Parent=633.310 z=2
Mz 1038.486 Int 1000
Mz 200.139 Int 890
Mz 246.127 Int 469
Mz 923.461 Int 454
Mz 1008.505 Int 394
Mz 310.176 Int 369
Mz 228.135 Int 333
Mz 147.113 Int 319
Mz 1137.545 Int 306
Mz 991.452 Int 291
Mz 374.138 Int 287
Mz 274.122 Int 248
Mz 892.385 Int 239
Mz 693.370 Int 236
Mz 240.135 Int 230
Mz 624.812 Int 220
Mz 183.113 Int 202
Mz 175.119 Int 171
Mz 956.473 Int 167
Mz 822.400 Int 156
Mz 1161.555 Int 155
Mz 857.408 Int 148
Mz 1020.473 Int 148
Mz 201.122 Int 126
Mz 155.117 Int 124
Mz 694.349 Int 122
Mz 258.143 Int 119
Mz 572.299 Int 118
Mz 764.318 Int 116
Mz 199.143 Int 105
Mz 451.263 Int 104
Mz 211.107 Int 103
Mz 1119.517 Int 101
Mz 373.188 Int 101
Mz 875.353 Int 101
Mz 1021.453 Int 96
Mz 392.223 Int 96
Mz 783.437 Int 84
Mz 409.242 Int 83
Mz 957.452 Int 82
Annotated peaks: y1 +R at 175.119, y3 +YL at 451.263, y5 +NQ at 693.370, y6 +E at 822.400, y7 +T at 923.461, y8 +D at 1038.486, b2 +NL at 228.135, y8-H2O at 1020.473, y8-NH3 at 1021.453, b2-NH3 at 211.107, a2 at 200.139
Candidate: NLDTENQYLR
Match probability: 99%
Mods: none | Formula: C53H84N16O20 | Source protein: Cell cycle progression 1 (CCPG1, A0ABI0NTR9) | Protein positions: 337-346 | Order taken from the database: N1-L2, N6-Q7, Y8-L9
Likely also present: KESYSVYVYK/2 at m/z 633.32, with y1 at 147.113, b2 at 258.143, y2 at 310.176, y3 at 409.242, b7 at 857.408, b8 at 956.473, y8 at 1008.505, y9 at 1137.545

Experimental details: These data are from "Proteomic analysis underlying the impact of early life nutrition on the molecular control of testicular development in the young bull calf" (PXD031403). Derived from Bos taurus. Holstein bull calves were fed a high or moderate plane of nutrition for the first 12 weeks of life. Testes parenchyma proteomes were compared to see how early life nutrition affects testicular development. Experimental condition: material: testes parenchyma. The protease here was trypsin. MS instrument: Q Exactive | fragmentation: HCD.